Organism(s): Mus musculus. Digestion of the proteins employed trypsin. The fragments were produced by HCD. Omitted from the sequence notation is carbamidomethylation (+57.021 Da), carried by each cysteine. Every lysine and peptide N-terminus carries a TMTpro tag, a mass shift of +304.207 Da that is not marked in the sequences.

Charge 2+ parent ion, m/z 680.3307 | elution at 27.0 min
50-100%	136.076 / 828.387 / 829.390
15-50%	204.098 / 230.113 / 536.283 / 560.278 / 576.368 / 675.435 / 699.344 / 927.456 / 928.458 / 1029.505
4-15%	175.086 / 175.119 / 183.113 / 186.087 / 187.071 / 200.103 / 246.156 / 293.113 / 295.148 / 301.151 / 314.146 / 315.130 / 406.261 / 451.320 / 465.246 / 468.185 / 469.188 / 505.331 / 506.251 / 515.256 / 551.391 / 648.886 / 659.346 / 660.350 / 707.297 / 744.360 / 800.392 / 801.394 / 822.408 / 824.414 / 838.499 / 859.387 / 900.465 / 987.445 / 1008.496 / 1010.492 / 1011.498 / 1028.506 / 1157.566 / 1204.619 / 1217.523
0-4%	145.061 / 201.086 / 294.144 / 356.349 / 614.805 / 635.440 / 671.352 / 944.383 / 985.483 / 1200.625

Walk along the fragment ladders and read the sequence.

In neutral form, the 2+ precursor at m/z 680.3307 has a mass of 1358.647 Da.

b series | from N-terminus | start H+ (1.007):
b1 465.246: +464.239 = C(+57.02) with the terminal +304.21
b2 536.283: +71.037 = A
b3 699.344: +163.061 = Y
b4 828.387: +129.043 = E
b5 927.456: +99.069 = V
b6 1028.506: +101.050 = T
Subtracting water and the last b ion from MH+: 313.14 = a gap of unknown composition

Partial sequence: CAYEVT[313.14].

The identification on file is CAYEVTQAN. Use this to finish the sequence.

313.14 Da is QAN, whose residues add up to 313.139.
The whole peptide comes to 1358.646 Da, against 1358.647 measured.

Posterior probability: 0.99
Assigned peaks: {"b4": 828.387, "Imm-Y": 136.076, "b2": 536.283, "b3": 699.344, "y2": 204.098, "b5": 927.456, "b1": 465.246, "y2-NH3": 187.071, "y3-NH3": 315.130, "b6": 1028.506, "internal-TQA": 301.151, "y2-H2O": 186.087, "y3-H2O": 314.146, "b6-H2O": 1010.492, "a4": 800.392, "a3": 671.352}